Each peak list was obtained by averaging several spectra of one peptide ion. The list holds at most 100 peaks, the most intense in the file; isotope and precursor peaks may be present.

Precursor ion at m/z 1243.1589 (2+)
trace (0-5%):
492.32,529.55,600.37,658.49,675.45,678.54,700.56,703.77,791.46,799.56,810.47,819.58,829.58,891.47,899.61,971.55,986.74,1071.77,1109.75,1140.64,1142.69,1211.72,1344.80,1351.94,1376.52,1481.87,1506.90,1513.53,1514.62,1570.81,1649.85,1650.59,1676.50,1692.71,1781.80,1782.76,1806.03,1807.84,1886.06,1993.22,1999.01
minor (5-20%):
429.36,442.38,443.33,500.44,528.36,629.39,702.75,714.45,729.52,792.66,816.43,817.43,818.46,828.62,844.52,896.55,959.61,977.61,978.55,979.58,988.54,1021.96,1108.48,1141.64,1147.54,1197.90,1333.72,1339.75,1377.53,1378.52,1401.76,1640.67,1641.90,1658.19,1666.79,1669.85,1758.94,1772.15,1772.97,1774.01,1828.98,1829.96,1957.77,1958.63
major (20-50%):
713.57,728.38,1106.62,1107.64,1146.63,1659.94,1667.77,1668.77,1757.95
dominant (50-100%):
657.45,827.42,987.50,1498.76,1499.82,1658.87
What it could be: {"[TMT6plex]-AQVEAVC[Carbamidomethyl]PGVVSC[Carbamidomethyl]ADILAVAAR": "high"}
Modified residues: a TMT 6/10/11-plex tag on the N-terminus, carbamidomethylation on C7 and carbamidomethylation on C13 | Calculated monoisotopic mass: 2484.3032 Da | Source protein: Peroxidase 70 (PER70, A5H452) | Location: 110-131 | Organism: Zea mays
What each peak is: y6 at 600.37, y7 at 713.57, y9 at 899.61, y11 at 1146.63, y13 at 1344.80, y14 at 1401.76, y15 at 1498.76, y16 at 1658.87, y17 at 1757.95, y18 at 1828.98, b2 at 429.36, b3 at 528.36, b4 at 657.45, b5 at 728.38, b6 at 827.42, b7 at 987.50, b9 at 1141.64, b11 at 1339.75, b15 at 1772.97, b16 at 1886.06, b17 at 1999.01, y15-NH3 at 1481.87, y16-NH3 at 1641.90, a3 at 500.44, a4 at 629.39, a5 at 700.56, a6 at 799.56, a7 at 959.61, b3 iso1 at 529.55, b4 iso1 at 658.49, y7 iso1 at 714.45, b5 iso1 at 729.52, b7 iso1 at 988.54, b9 iso1 at 1142.69, y11 iso1 at 1147.54, y15 iso1 at 1499.82, y16 iso1 at 1659.94, y17 iso1 at 1758.94, b15 iso1 at 1774.01, y18 iso1 at 1829.96

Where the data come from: This sample is of Zea mays origin. Fragmentation = CID. Low-resolution MS/MS; allow 0.5 m/z on fragment masses.